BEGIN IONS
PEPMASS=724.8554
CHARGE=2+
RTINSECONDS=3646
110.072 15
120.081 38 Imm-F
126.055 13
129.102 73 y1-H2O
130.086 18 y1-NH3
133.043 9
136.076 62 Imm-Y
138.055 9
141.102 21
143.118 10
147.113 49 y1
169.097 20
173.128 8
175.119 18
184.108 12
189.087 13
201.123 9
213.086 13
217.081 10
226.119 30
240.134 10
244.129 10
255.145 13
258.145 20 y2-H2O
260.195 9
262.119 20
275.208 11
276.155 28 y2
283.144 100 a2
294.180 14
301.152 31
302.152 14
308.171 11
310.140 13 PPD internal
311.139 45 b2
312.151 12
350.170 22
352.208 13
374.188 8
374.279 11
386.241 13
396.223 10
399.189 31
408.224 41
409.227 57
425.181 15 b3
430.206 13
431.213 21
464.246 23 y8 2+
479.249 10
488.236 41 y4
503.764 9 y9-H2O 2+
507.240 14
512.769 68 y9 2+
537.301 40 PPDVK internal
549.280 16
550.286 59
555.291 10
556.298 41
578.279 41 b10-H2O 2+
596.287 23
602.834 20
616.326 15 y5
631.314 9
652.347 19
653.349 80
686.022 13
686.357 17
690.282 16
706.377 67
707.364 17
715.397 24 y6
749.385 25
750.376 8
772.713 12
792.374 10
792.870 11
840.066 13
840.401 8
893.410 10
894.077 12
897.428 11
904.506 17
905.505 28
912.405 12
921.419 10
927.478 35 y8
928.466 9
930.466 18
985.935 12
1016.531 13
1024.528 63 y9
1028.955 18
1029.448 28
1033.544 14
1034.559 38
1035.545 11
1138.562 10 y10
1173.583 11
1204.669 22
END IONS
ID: YFNPPDVKPDEK [99%]
Modifications: none | Formula: C67H97N15O21 | Calculated monoisotopic mass: 1447.6983 Da | Matched intensity: 37% | Bond coverage: 8 of 11 | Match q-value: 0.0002

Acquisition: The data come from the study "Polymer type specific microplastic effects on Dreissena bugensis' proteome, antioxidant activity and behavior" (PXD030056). Material from Dreissena rostriformis bugensis was analysed. Protein cleavage by trypsin. MS/MS acquired on Q Exactive HF-X.